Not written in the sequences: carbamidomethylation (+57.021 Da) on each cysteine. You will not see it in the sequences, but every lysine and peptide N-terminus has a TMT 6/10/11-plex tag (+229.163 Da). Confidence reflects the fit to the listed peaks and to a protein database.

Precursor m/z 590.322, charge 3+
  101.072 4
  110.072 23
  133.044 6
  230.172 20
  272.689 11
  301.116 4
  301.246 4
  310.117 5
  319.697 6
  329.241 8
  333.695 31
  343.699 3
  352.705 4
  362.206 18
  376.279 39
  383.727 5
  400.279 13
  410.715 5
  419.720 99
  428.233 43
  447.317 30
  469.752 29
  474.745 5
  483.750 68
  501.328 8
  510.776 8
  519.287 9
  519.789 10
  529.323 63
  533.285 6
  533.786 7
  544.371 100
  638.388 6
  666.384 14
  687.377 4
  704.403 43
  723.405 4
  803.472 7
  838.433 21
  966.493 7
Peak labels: 376.279 -> y1 | 447.317 -> y2 | 544.371 -> y3 | 272.689 -> y3(2+) | 704.403 -> y4 | 352.705 -> y4(2+) | 803.472 -> y5 | 329.241 -> b1 | 400.279 -> b2 | 529.323 -> b3 | 666.384 -> b4 | 333.695 -> b4(2+) | 723.405 -> b5 | 362.206 -> b5(2+) | 838.433 -> b6 | 419.720 -> b6(2+) | 966.493 -> b7 | 483.750 -> b7(2+) | 533.285 -> b8(2+) | 687.377 -> y4-NH3 | 410.715 -> b6-H2O(2+) | 474.745 -> b7-H2O(2+) | 301.246 -> a1 | 501.328 -> a3 | 638.388 -> a4 | 301.116 -> int GDQ | 310.117 -> int HGD | 101.072 -> immonium Q | 110.072 -> immonium H | 133.044 -> immonium C(cam) | 230.172 -> intact tag | 533.786 -> b8(2+) isotope
Call: VAEHGDQVCPAK (prob. 0.99)
Mods: only the fixed ones
Calculated monoisotopic mass: 1767.9343 Da
Intensity explained: 86%
Backbone bonds with an ion: 11 of 11
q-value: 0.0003
Organism: Desulfitobacterium hafniense
Precursor neutral mass: 1767.944 Da
Cleavage: one end was not made by the enzyme

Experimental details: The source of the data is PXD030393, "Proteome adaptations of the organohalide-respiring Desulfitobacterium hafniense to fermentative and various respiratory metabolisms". The sample comes from Desulfitobacterium hafniense DCB-2. Recorded for this sample: strain: DCB-2; material: cells; extract: OFF-Gel peptide fraction; fraction: 05. The protease used was trypsin. Peptides were fragmented with HCD and the spectra were recorded on Orbitrap Fusion Lumos.